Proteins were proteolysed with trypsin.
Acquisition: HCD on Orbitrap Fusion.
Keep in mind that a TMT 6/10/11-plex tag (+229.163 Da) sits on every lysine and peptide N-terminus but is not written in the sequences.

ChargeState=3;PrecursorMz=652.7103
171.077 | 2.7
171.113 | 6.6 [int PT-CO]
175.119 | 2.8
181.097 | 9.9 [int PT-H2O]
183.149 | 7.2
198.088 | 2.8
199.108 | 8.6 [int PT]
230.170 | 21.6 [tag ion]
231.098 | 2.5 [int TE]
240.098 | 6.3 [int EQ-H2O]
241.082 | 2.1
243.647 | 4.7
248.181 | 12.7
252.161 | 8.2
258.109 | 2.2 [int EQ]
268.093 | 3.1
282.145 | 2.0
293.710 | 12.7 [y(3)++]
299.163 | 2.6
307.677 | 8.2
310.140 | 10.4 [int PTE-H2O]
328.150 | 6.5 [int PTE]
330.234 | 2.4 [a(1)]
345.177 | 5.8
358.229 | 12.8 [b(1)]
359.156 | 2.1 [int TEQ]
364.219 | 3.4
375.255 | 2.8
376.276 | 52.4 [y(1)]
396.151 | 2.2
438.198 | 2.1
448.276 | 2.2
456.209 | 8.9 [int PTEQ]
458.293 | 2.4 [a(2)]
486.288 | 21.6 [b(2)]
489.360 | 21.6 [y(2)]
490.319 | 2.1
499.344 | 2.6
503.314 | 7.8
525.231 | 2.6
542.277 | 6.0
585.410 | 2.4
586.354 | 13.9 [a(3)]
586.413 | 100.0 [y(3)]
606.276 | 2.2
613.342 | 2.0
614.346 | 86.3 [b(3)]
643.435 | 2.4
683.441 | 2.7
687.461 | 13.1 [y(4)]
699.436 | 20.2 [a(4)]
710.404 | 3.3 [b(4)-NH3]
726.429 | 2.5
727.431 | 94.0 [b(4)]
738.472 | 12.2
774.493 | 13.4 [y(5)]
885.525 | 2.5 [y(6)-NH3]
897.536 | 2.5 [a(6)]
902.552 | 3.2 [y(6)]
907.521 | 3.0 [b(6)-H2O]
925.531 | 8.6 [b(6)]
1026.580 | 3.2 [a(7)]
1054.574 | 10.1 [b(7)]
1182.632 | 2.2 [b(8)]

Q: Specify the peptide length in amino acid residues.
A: Peptide length = 13 residues.

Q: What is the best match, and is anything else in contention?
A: QQQLPTEQSTPIK [0.99]

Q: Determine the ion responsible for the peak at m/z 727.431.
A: The signal at m/z 727.431 corresponds to b(4), namely the first 4 residues (QQQL), charge 1+.

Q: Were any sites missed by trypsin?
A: No, none.

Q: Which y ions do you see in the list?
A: y1, y2, y3, y4, y5 and y6.

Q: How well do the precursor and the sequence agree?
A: Calculation gives m/z 652.7104, hence an error of -0.1 ppm.